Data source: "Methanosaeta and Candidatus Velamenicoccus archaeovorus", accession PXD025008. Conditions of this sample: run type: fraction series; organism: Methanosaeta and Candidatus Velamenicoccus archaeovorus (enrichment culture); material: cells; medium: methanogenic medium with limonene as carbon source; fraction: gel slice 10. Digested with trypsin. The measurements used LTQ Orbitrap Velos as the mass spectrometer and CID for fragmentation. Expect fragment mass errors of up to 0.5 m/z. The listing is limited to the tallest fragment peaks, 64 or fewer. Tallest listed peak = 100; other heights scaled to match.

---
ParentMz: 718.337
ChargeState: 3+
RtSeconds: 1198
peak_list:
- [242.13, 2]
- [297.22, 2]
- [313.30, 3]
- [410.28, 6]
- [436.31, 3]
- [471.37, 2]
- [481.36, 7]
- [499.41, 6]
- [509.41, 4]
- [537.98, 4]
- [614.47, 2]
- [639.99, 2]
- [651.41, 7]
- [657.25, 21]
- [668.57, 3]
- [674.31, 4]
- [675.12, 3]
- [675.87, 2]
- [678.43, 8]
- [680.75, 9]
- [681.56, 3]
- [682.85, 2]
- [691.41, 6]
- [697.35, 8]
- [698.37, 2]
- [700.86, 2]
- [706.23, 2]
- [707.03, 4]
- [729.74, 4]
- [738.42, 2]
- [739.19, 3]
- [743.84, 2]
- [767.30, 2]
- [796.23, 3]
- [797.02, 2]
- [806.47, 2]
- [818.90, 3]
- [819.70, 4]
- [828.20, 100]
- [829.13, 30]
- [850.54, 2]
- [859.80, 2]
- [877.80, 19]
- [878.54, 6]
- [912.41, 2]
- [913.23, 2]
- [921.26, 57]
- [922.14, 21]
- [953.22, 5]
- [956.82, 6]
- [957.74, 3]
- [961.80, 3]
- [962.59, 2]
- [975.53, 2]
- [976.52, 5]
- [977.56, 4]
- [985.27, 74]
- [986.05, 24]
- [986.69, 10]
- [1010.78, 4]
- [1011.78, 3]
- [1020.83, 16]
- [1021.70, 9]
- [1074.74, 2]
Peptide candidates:
  IAGASVPAHAGM[Oxidation]GPGGQGGQGM[Oxidation]GR (prob. 99%)
PTMs: oxidation on M12 and oxidation on M22
Formula: C86H141N31O30S2
Share of listed intensity explained: 59%
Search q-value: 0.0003
Measured neutral mass: 2151.989 Da
Order not shown by the fragments: G3-A4, P7-A10, G11-M12, G13-G16, G18-Q20, G21-R24
Explained peaks: 436.31 y4, 678.43 y7, 537.98 y12(2+), 639.99 y14(2+), 828.20 y18(2+), 877.80 y19(2+), 921.26 y20(2+), 985.27 y22(2+), 657.25 y22(3+), 1020.83 y23(2+), 680.75 y23(3+), 313.30 b4, 499.41 b6, 674.31 b16(2+), 481.36 b6-H2O